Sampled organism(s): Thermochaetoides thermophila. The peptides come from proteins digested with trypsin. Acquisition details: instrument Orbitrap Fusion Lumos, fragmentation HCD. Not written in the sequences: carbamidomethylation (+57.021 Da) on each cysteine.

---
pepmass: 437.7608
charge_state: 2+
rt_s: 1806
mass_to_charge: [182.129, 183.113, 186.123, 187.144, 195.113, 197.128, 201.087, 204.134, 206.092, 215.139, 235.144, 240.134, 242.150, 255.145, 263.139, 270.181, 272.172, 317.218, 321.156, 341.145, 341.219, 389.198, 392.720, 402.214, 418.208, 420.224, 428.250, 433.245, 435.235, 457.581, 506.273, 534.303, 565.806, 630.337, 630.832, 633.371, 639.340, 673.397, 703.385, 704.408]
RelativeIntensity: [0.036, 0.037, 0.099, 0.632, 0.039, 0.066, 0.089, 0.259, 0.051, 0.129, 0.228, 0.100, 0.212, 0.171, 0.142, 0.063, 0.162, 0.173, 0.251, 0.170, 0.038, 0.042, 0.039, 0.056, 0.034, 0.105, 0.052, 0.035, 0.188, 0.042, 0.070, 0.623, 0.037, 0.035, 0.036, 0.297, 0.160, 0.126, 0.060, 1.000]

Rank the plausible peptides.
{"AVAVVYPR": "99%"}

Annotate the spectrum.
235.144,int VY-CO
242.150,b3
255.145,y2-NH3
263.139,int VY
270.181,int VAV
272.172,y2
341.219,b4
418.208,y3-NH3
433.245,int AVVY
435.235,y3
534.303,y4
633.371,y5
704.408,y6

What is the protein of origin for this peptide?
D-lactate dehydrogenase (cytochrome) (CTHT_0020690, G0S3E2, Chaetomium thermophilum), residues 142 to 149.

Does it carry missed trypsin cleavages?
None were missed.

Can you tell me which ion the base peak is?
The ion y6 accounts for m/z 704.408: the last 6 residues (AVVYPR), charge 1+.